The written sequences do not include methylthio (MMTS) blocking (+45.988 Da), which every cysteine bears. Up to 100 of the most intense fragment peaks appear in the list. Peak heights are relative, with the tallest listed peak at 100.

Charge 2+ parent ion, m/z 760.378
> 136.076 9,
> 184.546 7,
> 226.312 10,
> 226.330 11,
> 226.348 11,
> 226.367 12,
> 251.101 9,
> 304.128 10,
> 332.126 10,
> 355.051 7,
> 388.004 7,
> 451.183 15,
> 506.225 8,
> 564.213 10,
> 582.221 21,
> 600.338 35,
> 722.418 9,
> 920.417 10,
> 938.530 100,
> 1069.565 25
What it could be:
* YSAEMPQLPQDLK | good, 90%
Elemental formula: C67H106N16O22S
Backbone bonds with an ion: 4 of 12
Protein: DNA polymerase alpha catalytic subunit (POLA1, P09884)
Residues: 457-469
Organism: Homo sapiens
Measured neutral mass: 1518.741 Da
Residues whose order the peaks leave open: Y1-S2, A3-E4, P6-L8, P9-K13
Matched peaks: y5 600.34, y8 938.53, y9 1069.57, b2 251.10, b4 451.18, b5 582.22, b8 920.42, b3-H2O 304.13, b5-H2O 564.21, internal AEM 332.13, Y immonium 136.08

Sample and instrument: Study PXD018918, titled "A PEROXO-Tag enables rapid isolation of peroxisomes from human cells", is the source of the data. The analysed material came from Homo sapiens. The study introduces a peroxisome-targeted 3XHA epitope tag (PEROXO-Tag) and an anti-HA immunoprecipitation workflow for rapid isolation of peroxisomes from HEK293T cells, characterised by proteomics. Experimental condition: strain: HEK293T; material: whole-cell lysate; extract: none (whole-cell digest); pool: Control-PEROXO and HA-PEROXO cells combined, high pH fractionated. Proteins were proteolysed with trypsin. Recorded on Q Exactive HF-X.